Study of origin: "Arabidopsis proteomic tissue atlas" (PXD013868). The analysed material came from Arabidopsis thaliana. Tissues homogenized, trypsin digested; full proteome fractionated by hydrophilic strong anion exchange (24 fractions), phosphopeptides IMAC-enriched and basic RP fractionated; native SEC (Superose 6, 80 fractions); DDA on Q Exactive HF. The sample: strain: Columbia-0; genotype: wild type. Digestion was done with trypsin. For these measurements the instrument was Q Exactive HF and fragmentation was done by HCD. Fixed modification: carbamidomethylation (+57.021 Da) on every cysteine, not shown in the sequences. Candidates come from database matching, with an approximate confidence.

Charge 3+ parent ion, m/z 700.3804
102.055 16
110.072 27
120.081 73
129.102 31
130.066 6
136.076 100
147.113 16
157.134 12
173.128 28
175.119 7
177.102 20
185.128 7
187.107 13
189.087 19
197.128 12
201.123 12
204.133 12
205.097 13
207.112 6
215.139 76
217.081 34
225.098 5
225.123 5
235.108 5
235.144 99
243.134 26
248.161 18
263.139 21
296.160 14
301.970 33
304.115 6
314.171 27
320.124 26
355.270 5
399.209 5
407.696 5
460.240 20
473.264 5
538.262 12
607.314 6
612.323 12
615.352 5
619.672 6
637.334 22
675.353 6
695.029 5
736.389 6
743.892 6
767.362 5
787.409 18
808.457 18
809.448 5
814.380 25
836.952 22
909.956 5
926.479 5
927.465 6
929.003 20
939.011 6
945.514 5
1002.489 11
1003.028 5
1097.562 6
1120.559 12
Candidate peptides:
1. EIAIVSHSGFLHGLLSSFGK, 99%
Mods: none; Theoretical neutral mass: 2098.1211 Da; Mass error: -0.8 ppm; Share of listed intensity explained: 43%; Backbone bonds with an ion: 10 of 19; Stretches of unproven order: E1-I2, H7-L11, G13-L15, S16-F18
Peak labels: [(102.055, "a1"), (110.072, "Imm-H"), (120.081, "Imm-F"), (129.102, "y1-H2O"), (147.113, "y1"), (187.107, "y2-NH3"), (204.133, "y2"), (215.139, "a2"), (225.123, "b2-H2O"), (243.134, "b2"), (263.139, "y5++"), (296.160, "b3-H2O"), (314.171, "b3"), (473.264, "y9++"), (619.672, "y18+++"), (637.334, "b12-H2O++"), (743.892, "y14++"), (787.409, "y15++"), (808.457, "y8"), (836.952, "y16++"), (929.003, "y18++"), (945.514, "y9")]